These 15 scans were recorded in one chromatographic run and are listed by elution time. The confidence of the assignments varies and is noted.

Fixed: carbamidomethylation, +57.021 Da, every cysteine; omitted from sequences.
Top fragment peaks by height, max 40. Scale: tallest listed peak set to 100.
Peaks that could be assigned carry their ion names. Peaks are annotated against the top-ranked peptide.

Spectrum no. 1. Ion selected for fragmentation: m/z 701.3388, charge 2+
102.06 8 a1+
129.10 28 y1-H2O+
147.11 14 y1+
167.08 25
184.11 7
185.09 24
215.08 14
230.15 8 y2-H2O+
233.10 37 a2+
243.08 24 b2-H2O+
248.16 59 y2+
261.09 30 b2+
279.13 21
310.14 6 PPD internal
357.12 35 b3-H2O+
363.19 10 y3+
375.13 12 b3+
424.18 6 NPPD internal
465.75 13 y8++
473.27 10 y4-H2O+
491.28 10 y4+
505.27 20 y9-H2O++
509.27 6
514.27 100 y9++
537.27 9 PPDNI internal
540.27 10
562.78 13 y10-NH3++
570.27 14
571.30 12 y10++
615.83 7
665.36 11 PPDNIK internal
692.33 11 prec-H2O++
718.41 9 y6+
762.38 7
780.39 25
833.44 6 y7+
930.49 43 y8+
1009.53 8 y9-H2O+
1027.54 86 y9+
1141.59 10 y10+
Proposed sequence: EMNPPDNIKDTK
Chance of being right: 99%
Also possible: none close
Precursor mass error: +1.8 ppm; Explained intensity: 80%; Bond coverage: 9 of 11; Protein match: Interleukin-18 (IL18, Q14116); Position in protein: 121-132; Measured neutral mass: 1400.663 Da

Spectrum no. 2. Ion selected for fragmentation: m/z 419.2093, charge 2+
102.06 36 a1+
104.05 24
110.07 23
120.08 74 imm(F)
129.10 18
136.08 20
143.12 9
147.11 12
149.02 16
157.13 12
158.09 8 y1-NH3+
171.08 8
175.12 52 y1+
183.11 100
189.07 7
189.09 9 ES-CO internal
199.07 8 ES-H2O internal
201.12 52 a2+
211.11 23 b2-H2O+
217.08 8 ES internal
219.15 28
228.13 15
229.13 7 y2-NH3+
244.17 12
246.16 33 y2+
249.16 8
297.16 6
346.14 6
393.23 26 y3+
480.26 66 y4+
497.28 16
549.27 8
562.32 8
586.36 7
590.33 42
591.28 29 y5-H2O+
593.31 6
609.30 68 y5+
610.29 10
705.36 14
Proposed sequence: EVESFAR
Chance of being right: 99%
Also possible: none close
Precursor mass error: +1.4 ppm; Explained intensity: 53%; Bond coverage: 5 of 6; Protein match: Probable glutathione peroxidase 8 (GPX8, Q8TED1); Position in protein: 121-127; Measured neutral mass: 836.404 Da

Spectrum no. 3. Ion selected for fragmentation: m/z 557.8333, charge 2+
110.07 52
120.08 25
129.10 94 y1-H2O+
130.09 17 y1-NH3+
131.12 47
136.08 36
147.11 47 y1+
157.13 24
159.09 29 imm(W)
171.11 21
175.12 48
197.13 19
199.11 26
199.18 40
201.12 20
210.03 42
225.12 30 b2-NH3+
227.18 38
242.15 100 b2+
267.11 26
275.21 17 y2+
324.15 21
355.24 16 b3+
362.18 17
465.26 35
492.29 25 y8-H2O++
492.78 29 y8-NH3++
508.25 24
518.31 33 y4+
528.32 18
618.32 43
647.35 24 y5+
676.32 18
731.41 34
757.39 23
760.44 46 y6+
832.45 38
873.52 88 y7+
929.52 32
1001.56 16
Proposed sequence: IQILEGWKK
Chance of being right: 99%
Also possible: none close
Precursor mass error: -2.3 ppm; Explained intensity: 43%; Bond coverage: 6 of 8; Protein match: NAD(P)H dehydrogenase [quinone] 1 (NQO1, P15559); Position in protein: 202-210; Measured neutral mass: 1113.652 Da

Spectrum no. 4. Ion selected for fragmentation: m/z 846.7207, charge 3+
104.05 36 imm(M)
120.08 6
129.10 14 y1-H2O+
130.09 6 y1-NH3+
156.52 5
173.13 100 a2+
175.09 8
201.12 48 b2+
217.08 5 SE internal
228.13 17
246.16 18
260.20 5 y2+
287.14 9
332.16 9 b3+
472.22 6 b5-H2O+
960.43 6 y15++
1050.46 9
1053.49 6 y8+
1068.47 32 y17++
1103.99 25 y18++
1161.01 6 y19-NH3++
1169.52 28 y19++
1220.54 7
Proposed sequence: SLMASEEEYSTKEDKYEEEIK
Chance of being right: 90%
Also possible: none close
Precursor mass error: +1.4 ppm; Explained intensity: 81%; Bond coverage: 6 of 20; Measured neutral mass: 2537.140 Da

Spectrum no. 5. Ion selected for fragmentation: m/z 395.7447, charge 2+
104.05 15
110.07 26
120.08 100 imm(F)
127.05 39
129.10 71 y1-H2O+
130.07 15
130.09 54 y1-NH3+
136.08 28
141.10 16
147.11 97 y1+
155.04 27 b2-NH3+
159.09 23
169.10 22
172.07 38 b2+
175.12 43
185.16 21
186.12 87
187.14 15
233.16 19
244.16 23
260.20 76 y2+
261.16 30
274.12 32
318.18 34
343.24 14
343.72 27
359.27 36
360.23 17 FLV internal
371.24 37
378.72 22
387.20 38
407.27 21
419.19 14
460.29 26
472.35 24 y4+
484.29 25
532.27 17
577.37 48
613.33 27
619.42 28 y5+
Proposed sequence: GNFLVLK
Chance of being right: 99%
Also possible: none close
Precursor mass error: -0.0 ppm; Explained intensity: 39%; Bond coverage: 4 of 6; Protein match: Zinc phosphodiesterase ELAC protein 2 (ELAC2, Q9BQ52); Position in protein: 252-258; Measured neutral mass: 789.475 Da

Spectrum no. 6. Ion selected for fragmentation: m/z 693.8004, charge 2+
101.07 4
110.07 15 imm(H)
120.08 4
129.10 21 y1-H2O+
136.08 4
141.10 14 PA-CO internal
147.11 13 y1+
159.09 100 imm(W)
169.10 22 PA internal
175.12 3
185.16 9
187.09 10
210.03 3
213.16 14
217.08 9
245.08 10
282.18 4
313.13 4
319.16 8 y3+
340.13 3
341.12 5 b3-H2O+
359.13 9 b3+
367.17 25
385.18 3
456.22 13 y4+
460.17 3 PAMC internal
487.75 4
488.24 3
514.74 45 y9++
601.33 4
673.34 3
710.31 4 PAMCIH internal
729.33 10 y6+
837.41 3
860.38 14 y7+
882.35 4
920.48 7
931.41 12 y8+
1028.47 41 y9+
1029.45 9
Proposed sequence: DGWPAMCIHGDK
Chance of being right: 99%
Also possible: none close
Precursor mass error: +0.4 ppm; Explained intensity: 70%; Bond coverage: 7 of 11; Protein match: Probable ATP-dependent RNA helicase DDX17 (DDX17, Q92841); Position in protein: 441-452; Measured neutral mass: 1385.586 Da

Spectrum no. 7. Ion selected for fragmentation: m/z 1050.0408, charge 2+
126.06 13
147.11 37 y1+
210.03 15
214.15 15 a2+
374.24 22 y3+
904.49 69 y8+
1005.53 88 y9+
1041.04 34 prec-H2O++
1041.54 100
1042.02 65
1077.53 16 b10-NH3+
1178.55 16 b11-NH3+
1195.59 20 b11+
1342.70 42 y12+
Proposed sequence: QLASEDISHITPTQGFNIK
Chance of being right: 90%
Also possible: none close
Precursor mass error: -1.2 ppm; Explained intensity: 65%; Bond coverage: 5 of 18; Protein match: ADP-ribosylation factor-like protein 3 (ARL3, P36405); Position in protein: 36-54; Measured neutral mass: 2098.067 Da

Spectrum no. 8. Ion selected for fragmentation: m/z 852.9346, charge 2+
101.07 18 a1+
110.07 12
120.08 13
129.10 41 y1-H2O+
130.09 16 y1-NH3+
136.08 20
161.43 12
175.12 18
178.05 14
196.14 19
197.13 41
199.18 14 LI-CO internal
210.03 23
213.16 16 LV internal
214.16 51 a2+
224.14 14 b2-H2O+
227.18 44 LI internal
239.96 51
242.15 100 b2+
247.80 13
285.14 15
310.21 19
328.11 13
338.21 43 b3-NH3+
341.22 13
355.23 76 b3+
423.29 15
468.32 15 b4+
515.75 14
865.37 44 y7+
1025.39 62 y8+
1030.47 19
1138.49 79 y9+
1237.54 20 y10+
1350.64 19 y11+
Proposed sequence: QLILVLCSEENMQK
Chance of being right: 90%
Also possible: none close
Precursor mass error: -2.3 ppm; Explained intensity: 66%; Bond coverage: 6 of 13; Protein match: Leucine-rich PPR motif-containing protein, mitochondrial (LRPPRC, P42704); Position in protein: 684-697; Measured neutral mass: 1703.855 Da

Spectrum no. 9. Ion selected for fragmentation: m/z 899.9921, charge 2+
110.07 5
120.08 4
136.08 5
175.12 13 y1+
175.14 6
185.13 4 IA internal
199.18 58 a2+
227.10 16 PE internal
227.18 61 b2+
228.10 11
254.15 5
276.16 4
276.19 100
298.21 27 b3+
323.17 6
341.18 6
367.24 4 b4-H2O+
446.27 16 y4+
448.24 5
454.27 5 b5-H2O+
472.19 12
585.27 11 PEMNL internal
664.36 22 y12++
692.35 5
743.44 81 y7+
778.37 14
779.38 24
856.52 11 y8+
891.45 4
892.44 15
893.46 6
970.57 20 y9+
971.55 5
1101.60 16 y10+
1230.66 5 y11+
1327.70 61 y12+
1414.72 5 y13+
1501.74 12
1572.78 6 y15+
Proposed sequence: IIASSPEMNLPTVSALR
Chance of being right: 99%
Also possible: none close
Precursor mass error: +2.1 ppm; Explained intensity: 63%; Bond coverage: 11 of 16; Protein match: Pyrroline-5-carboxylate reductase 2 (PYCR2, Q96C36); Position in protein: 30-46; Measured neutral mass: 1797.970 Da

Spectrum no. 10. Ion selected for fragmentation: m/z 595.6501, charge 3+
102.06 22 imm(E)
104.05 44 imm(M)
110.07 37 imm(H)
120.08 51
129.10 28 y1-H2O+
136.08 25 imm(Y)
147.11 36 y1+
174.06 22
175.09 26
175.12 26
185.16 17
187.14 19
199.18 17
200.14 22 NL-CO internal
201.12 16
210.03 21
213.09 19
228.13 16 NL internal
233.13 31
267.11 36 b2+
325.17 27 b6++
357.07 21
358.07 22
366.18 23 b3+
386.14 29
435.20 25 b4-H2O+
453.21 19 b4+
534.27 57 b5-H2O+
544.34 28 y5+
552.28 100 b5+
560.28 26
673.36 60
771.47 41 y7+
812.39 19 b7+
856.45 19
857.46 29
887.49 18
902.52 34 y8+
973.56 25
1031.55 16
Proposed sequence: HEVSVPYAMNLLNGIK
Chance of being right: 99%
Also possible: none close
Precursor mass error: -0.3 ppm; Explained intensity: 55%; Bond coverage: 10 of 15; Protein match: RNA-binding protein 7 (RBM7, Q9Y580); Position in protein: 59-74; Measured neutral mass: 1783.928 Da

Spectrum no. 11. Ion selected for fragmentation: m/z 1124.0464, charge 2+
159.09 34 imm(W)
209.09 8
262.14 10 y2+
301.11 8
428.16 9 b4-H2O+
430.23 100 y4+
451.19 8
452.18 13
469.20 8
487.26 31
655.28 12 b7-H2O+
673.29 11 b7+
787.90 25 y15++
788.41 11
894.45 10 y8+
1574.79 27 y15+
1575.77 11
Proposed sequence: GDWSVGAPGGVQEITYTVPADK
Chance of being right: 60%
Also possible: none close
Measured neutral mass: 2246.078 Da

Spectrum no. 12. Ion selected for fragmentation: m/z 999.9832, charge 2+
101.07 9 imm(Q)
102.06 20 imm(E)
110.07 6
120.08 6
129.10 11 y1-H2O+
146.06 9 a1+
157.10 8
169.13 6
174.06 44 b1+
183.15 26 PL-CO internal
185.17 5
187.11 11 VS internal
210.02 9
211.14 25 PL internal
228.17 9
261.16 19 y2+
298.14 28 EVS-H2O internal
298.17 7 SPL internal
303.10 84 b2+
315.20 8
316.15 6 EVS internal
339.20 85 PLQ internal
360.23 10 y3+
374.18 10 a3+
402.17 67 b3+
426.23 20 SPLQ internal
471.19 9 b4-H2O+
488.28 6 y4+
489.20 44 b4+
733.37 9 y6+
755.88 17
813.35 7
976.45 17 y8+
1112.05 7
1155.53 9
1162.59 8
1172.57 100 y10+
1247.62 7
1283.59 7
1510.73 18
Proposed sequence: [+42.0106]-MEVSPLQPVNENMQVNK
Chance of being right: 99%
Also possible: none close
Precursor mass error: -1.6 ppm; Explained intensity: 83%; Bond coverage: 10 of 16; Protein match: DNA topoisomerase 2-alpha (TOP2A, P11388); Position in protein: 1-17; Measured neutral mass: 1997.952 Da

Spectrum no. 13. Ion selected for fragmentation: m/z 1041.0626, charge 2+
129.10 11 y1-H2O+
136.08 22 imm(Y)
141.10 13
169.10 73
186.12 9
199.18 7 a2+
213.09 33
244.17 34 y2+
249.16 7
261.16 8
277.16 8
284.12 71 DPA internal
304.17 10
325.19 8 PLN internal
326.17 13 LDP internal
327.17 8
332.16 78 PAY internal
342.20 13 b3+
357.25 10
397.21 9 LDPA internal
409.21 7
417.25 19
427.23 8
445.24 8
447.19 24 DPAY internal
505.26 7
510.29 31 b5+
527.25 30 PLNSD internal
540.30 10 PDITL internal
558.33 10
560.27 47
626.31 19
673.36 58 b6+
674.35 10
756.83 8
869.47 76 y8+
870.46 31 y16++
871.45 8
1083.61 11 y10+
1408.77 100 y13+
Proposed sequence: ILDPAYPDITLPLNSDVPK
Chance of being right: 90%
Also possible: none close
Precursor mass error: +0.7 ppm; Explained intensity: 66%; Bond coverage: 6 of 18; Protein match: Ubiquitin conjugation factor E4 B (UBE4B, O95155); Position in protein: 857-875; Measured neutral mass: 2080.111 Da

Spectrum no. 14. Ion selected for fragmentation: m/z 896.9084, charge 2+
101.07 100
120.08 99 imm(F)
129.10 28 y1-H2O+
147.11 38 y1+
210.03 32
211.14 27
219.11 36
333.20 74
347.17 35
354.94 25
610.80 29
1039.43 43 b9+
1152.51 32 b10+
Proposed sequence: M[+15.9949]DFKEDLSGIAEM[+15.9949]FK
Chance of being right: 60%
Also possible: none close
Measured neutral mass: 1791.802 Da

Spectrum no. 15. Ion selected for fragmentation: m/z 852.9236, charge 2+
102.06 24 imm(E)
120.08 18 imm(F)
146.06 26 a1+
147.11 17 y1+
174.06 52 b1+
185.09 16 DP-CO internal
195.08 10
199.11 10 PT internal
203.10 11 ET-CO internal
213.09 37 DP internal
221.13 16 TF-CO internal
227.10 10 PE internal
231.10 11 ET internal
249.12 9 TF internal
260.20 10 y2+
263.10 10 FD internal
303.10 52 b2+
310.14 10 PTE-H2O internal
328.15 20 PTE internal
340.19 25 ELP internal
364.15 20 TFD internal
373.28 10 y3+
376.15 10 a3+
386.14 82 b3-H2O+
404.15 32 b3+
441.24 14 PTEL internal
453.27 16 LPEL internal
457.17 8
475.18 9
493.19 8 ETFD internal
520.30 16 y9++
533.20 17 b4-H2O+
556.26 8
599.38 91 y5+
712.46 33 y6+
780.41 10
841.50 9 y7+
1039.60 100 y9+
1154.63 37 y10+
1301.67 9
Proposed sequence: [+42.0106]-METFDPTELPELLK
Chance of being right: 99%
Also possible: none close
Precursor mass error: -0.1 ppm; Explained intensity: 94%; Bond coverage: 11 of 13; Protein match: DNA primase small subunit (PRIM1, P49642); Position in protein: 1-14; Measured neutral mass: 1703.833 Da

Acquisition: The sample comes from Homo sapiens. The sample: strain: U2OS; material: cells. Proteins were subjected to digestion with trypsin. Measured on Q Exactive.